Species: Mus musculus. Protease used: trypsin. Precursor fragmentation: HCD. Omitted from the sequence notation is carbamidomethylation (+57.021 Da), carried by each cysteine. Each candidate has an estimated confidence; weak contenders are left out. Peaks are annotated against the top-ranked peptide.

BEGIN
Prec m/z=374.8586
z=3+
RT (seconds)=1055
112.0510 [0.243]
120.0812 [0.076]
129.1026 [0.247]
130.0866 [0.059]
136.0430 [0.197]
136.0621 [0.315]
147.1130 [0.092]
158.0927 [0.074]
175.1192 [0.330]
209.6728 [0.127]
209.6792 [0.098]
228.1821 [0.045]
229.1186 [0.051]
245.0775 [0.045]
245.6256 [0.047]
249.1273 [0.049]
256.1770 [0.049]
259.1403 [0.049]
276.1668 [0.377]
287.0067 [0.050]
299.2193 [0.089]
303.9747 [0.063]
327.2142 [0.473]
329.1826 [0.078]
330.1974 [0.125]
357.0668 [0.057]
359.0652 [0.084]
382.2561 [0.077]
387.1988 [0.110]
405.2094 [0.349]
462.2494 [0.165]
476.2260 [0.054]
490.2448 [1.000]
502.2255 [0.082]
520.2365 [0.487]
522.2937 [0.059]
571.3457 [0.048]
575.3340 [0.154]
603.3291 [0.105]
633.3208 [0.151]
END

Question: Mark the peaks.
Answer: [(175.1192, "y1"), (276.1668, "y2"), (405.2094, "y3"), (520.2365, "y4"), (633.3208, "y5"), (256.1770, "b2"), (327.2142, "b3"), (490.2448, "b4"), (245.6256, "b4++"), (603.3291, "b5"), (158.0927, "y1-NH3"), (259.1403, "y2-NH3"), (387.1988, "y3-H2O"), (502.2255, "y4-H2O"), (228.1821, "a2"), (299.2193, "a3"), (462.2494, "a4"), (575.3340, "a5"), (229.1186, "int. ID"), (245.0775, "int. DE")]

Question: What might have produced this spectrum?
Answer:
1) RVAM(diox)IDETR (0.90)

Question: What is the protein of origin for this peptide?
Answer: MICOS complex subunit Mic60 (Immt, Q8CAQ8), residues 643 to 651.

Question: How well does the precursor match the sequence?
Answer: m/z (calc) = 374.8572; error = +3.6 ppm.

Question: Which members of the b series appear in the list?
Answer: b2, b3, b4 and b5.

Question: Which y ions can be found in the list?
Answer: y1, y2, y3, y4 and y5.